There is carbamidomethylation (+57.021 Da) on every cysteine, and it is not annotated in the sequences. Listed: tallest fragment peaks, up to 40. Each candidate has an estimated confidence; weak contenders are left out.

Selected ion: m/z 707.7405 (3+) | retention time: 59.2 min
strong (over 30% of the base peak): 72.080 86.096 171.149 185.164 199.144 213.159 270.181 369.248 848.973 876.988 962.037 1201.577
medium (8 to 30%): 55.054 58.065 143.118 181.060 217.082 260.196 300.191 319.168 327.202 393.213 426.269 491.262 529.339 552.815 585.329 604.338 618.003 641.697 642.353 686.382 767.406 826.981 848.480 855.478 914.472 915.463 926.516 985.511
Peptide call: VVAVGPGATDRDGK[+43.0058]LIPATLK
Certainty: long shot
Other contenders: nothing close
Assigned peaks: 876.988 [y17(2+)], 270.181 [b3], 171.149 [a2], 199.144 [b2], 86.096 [imm(L/I)], 72.080 [imm(V)], 962.037 [y19(2+)], 369.248 [b4], 926.516 [y18(2+)], 848.480 [y16(2+)], 426.269 [b5], 529.339 [y5], 260.196 [y2], 217.082 [int(TD)], 327.202 [int(VAVG)]

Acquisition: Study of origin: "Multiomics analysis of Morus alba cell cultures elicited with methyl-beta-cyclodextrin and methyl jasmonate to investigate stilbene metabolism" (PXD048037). Organism of origin: Morus alba. The sample: material: suspension culture cells; extract: total protein, phenol extraction, tryptic digest. Enzyme used for proteolysis: trypsin. Peptides were fragmented with CID and the spectra were recorded on 6550 iFunnel Q-TOF LC/MS.